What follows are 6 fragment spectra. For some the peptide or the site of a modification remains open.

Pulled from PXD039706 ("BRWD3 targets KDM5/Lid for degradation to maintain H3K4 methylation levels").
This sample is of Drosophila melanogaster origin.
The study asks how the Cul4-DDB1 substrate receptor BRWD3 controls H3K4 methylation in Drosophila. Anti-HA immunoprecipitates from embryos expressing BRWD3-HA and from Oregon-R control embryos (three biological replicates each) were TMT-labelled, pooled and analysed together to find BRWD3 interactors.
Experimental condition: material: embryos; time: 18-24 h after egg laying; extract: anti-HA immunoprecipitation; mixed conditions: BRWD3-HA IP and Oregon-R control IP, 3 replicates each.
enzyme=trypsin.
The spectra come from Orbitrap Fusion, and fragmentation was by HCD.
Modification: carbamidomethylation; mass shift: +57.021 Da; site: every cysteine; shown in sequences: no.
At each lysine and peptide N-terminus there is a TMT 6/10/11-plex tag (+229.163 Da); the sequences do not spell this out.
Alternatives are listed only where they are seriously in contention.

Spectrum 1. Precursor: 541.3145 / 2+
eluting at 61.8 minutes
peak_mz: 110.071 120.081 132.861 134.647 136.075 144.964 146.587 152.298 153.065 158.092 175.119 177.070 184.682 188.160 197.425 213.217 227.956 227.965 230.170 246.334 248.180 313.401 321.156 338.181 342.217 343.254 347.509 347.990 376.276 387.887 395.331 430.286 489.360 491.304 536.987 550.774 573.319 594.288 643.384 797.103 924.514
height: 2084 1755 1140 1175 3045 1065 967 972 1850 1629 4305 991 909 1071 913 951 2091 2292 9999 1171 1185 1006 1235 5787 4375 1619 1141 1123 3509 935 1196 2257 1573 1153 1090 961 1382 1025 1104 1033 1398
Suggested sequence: unassigned

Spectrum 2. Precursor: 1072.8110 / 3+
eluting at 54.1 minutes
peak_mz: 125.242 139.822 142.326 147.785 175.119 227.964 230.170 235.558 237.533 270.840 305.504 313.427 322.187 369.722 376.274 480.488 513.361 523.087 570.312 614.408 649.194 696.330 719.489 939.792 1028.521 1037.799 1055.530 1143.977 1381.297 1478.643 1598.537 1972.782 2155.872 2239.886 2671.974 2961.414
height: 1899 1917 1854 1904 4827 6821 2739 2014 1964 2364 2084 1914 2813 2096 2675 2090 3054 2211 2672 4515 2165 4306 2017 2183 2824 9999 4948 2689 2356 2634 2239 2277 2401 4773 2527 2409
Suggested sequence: none found

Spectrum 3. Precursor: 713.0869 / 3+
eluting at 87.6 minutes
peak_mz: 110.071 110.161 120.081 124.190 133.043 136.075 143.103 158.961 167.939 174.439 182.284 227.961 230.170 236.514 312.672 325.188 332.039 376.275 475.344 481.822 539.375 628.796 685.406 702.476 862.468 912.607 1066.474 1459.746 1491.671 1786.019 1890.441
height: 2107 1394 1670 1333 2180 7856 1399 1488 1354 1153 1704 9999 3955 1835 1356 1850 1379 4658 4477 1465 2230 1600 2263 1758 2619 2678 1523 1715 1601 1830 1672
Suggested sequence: VPIYCLSYPINIVK [90%]
What each peak is: 376.275 is y1, 475.344 is y2, 702.476 is y4, 912.607 is y6, 539.375 is b3, 862.468 is b5, 325.188 is internal PIN, 133.043 is Imm-C(cam), 136.075 is Imm-Y, 230.170 is cleaved tag

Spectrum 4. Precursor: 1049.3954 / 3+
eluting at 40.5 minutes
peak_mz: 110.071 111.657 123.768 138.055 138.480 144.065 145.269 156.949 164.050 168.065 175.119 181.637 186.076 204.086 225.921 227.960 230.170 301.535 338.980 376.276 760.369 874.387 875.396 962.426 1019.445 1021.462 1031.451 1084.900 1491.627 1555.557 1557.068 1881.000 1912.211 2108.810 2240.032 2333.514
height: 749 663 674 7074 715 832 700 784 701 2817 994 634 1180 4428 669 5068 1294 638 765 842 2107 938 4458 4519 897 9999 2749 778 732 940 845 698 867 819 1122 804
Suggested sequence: unidentified

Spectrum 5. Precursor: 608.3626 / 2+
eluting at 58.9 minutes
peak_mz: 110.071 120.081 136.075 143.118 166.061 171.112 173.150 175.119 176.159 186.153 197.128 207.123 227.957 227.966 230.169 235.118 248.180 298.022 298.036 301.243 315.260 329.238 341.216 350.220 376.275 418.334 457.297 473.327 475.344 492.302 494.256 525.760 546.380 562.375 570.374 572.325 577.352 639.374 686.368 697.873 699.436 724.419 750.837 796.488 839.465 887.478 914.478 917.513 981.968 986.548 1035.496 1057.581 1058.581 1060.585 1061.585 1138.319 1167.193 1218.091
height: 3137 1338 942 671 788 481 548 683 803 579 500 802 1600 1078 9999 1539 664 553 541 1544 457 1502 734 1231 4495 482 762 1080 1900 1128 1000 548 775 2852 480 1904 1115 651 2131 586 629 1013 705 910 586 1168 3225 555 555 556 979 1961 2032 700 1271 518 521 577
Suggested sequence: VYFGGSK [55%]
What each peak is: 376.275 is y1, 577.352 is y4, 724.419 is y5, 887.478 is y6, 329.238 is b1, 492.302 is b2, 639.374 is b3, 301.243 is a1, 120.081 is Imm-F, 136.075 is Imm-Y, 230.169 is cleaved tag

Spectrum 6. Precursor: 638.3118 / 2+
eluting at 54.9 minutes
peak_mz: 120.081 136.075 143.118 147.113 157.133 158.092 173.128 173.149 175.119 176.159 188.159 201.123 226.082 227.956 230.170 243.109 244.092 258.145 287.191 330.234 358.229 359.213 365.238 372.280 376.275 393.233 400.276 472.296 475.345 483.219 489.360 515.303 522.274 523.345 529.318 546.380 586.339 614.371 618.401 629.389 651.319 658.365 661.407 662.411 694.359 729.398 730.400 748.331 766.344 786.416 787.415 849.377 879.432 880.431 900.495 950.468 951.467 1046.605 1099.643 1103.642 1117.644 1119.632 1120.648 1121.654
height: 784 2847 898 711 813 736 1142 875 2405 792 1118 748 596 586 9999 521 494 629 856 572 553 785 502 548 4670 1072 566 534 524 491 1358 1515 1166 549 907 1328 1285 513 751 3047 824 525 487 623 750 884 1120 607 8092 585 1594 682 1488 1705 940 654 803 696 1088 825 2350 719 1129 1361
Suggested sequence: no peptide assigned